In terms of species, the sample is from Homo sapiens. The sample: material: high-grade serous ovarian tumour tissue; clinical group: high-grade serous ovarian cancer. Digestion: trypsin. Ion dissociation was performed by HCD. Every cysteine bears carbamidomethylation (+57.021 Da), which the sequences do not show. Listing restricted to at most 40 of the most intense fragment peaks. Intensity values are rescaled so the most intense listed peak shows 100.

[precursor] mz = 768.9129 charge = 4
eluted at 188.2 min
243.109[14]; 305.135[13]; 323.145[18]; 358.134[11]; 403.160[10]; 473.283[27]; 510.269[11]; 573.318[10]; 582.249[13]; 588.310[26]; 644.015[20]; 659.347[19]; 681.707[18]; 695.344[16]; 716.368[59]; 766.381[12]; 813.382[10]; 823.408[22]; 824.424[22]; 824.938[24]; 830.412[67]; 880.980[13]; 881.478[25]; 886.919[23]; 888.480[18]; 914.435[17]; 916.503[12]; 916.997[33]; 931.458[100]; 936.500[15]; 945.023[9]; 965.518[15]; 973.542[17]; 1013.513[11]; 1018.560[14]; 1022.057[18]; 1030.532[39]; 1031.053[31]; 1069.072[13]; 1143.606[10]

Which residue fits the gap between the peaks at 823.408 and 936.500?
The residue matching the gap of 113.092 is leucine or isoleucine (L/I), residue mass 113.084.

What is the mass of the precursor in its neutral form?
3071.622 Da, i.e. (m/z − 1.00728) × 4.

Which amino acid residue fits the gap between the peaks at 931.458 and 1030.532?
The residue matching the gap of 99.074 is valine (V), residue mass 99.068.

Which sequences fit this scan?
NAHSTAIAGLTFLHREPLLVTNGADNALR
Reliability: 99%
Close rivals: none

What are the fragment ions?
473.283 → y4
588.310 → y5 +D
659.347 → y6 +A
716.368 → y7 +G
830.412 → y8 +N
931.458 → y9 +T
1030.532 → y10 +V
1143.606 → y11 +L
888.480 → y16^2+
945.023 → y17^2+ +L
1018.560 → y18^2+ +F
1069.072 → y19^2+ +T
323.145 → b3 +NAH
695.344 → b7
766.381 → b8 +A
823.408 → b9 +G
936.500 → b10 +L
965.518 → b18^2+
644.015 → b18^3+
1022.057 → b19^2+ +L
681.707 → b19^3+
813.382 → y8-NH3
914.435 → y9-NH3
1013.513 → y10-NH3
305.135 → b3-H2O
510.269 → b11-H2O^2+
243.109 → int(NGA)
358.134 → int(NGAD)

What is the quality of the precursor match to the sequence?
The error is -1.3 ppm relative to the theoretical m/z of 768.9139.

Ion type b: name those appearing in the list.
b3, b7, b8, b9, b10, b18 and b19.

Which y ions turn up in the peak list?
y4, y5, y6, y7, y8, y9, y10, y11, y16, y17, y18 and y19.

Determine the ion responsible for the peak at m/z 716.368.
m/z 716.368 = y7; the last 7 residues (GADNALR), charge 1+.